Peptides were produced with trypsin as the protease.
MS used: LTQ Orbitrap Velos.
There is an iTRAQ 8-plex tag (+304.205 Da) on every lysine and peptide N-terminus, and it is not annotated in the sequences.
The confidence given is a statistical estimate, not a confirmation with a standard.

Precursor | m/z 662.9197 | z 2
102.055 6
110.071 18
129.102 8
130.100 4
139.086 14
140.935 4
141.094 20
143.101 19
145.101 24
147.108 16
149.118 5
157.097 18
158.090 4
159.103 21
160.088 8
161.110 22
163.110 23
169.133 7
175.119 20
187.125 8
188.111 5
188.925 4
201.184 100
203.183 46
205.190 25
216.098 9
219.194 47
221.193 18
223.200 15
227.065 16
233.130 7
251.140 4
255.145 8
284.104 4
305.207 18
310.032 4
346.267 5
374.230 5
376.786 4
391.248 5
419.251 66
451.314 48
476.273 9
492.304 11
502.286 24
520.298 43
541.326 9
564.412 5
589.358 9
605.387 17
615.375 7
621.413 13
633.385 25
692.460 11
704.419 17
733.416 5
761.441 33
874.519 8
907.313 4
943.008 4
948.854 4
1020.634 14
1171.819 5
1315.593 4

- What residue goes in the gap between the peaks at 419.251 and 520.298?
  gap=101.047; residue=threonine (T); residue mass=101.048

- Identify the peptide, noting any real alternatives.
  1. NTLAGIK: 0.99

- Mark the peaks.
  419.25  b1
451.31  y1
492.30  a2
502.29  b2-H2O
520.30  b2
605.39  a3
615.38  b3-H2O
621.41  y3
633.39  b3
692.46  y4
704.42  b4
761.44  b5
874.52  b6

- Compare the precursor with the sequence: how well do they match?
  The calculated m/z is 662.9241, so the error is -6.6 ppm.

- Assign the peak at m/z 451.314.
  m/z 451.314 is due to y1, that is, the last residue (K), charge 1+.